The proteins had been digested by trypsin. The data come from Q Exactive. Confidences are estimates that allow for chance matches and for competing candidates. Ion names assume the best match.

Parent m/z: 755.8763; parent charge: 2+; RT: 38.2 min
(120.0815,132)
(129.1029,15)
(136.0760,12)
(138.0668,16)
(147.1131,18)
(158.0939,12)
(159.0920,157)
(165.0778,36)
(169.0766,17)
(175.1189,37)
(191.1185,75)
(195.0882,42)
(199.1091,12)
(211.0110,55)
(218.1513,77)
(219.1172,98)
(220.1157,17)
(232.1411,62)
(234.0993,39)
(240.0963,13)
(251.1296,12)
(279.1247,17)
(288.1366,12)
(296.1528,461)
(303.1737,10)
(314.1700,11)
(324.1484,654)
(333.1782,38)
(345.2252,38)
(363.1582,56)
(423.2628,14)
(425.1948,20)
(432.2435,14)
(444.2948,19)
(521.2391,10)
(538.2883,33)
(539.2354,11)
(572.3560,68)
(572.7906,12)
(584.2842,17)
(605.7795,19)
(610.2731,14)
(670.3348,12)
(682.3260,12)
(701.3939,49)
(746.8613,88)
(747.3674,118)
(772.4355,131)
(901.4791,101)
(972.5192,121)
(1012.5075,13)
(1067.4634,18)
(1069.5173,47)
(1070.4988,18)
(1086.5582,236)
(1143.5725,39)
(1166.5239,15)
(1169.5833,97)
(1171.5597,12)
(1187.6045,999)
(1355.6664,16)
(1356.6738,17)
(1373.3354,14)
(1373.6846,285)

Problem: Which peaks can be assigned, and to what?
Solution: y1-NH3 = 158.0939, immonium W = 159.0920, y1 = 175.1189, y2 = 232.1411, int. WT = 288.1366, a2 = 296.1528, b2 = 324.1484, y3 = 345.2252, b3 = 425.1948, y4 = 444.2948, b4 = 539.2354, y5 = 572.3560, b5 = 610.2731, y6 = 701.3939, parent-H2O++ = 746.8613, parent-NH3++ = 747.3674, y7 = 772.4355, y8 = 901.4791, y9 = 972.5192, b9 = 1067.4634, y10-NH3 = 1069.5173, y10 = 1086.5582, b10 = 1166.5239, y11-H2O = 1169.5833, y11 = 1187.6045, y12-H2O = 1355.6664, y12-NH3 = 1356.6738, y12 = 1373.6846

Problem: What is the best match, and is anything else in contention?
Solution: HWTNAEAEQVIGR (0.99)

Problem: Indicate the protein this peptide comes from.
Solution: Catalase (katA, P0A327), residues 223 to 235.

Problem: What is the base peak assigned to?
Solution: The ion at m/z 1187.6045 is y11, corresponding to the last 11 residues (TNAEAEQVIGR), charge 1+.

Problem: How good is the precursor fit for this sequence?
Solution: We calculate m/z 755.8735, so the error is +3.7 ppm.

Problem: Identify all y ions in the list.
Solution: y1, y2, y3, y4, y5, y6, y7, y8, y9, y10, y11 and y12.